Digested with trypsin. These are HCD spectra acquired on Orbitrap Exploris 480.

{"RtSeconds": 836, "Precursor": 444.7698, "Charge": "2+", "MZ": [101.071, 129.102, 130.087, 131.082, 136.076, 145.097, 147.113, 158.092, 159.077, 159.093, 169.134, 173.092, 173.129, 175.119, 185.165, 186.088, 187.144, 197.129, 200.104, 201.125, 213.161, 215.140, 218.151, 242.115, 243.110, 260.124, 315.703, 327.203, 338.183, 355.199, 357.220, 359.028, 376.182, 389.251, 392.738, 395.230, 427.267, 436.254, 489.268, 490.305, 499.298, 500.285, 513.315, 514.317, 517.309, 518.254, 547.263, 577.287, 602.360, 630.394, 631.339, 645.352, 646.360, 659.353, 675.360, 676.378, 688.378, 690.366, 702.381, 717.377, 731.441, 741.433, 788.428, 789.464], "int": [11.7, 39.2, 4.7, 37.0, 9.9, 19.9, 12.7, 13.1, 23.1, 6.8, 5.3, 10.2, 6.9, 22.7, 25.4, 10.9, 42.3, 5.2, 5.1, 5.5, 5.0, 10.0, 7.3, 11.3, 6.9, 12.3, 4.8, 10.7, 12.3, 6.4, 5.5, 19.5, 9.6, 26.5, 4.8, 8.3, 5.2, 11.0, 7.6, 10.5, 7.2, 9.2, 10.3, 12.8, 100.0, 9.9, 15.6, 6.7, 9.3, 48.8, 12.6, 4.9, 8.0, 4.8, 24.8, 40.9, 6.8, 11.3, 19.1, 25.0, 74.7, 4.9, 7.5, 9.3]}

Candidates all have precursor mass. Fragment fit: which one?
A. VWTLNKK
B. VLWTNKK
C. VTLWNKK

Candidate B.

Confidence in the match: 0.95
Assignments:
y1-H2O+: 129.102
y1-NH3+: 130.087
y1+: 147.113
imm W: 159.093
a2+: 185.165
b2+: 213.161
y3+: 389.251
y6++: 395.230
p-NH3++: 436.254
y4+: 490.305
b4+: 500.285
y5-NH3+: 659.353
y5+: 676.378
y6+: 789.464